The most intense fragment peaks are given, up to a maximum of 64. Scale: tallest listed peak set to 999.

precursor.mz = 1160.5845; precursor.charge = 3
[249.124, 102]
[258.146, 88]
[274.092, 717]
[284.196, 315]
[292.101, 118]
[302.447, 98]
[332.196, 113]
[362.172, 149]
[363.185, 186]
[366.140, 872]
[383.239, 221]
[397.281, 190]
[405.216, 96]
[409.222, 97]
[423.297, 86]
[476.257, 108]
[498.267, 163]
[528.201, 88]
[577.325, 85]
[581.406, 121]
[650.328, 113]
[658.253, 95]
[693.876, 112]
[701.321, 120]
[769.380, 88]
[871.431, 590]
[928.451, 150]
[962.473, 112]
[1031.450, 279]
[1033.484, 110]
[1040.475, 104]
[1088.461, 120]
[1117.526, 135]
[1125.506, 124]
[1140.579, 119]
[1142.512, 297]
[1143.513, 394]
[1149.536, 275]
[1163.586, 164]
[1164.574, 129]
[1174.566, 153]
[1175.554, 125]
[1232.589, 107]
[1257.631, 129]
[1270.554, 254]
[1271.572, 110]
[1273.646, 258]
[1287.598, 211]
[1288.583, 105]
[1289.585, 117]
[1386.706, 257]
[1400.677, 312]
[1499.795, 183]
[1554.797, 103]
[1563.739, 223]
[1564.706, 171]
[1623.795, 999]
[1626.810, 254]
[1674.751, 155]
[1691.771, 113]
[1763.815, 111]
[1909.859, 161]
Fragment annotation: 383.239 [y3 +HVK], 498.267 [y4 +D], 871.431 [y7 +PFE], 1031.450 [y8 +C[Carbamidomethyl]], 1287.598 [y10 +QQ], 1400.677 [y11 +L], 1563.739 [y12 +Y], 1691.771 [y13 +Q], 1909.859 [y15 +FA], 1174.566 [b10], 1273.646 [b11 +V], 1386.706 [b12 +L], 693.876 [b12++], 1499.795 [b13 +I], 1142.512 [y9-NH3], 1270.554 [y10-NH3], 1674.751 [y13-NH3], 258.146 [a3], 284.196 [int(ALV)], 332.196 [int(IAF)], 397.281 [int(ALVL)], 1143.513 [y9-NH3 13C]
ID: DLGEENFK[Carbamidomethyl]ALVLIAFAQYLQQC[Carbamidomethyl]PFEDHVK [10%]; alternatively D[Carbamidomethyl]LGEENFKALVLIAFAQYLQQC[Carbamidomethyl]PFEDHVK [10%]; alternatively DLGEE[Carbamidomethyl]NFKALVLIAFAQYLQQC[Carbamidomethyl]PFEDHVK [10%]; alternatively DLGE[Carbamidomethyl]ENFKALVLIAFAQYLQQC[Carbamidomethyl]PFEDHVK [10%]; alternatively none of these [60%]
The doubt is over which residue is modified.
Observed mass: 3478.732 Da

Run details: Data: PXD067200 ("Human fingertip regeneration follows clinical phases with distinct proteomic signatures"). Sample species: Homo sapiens. The sample: material: wound fluid; clinical group: fingertip amputation wound; treatment: silicone finger cap. The peptides come from proteins digested with trypsin. Which instrument? Q Exactive HF.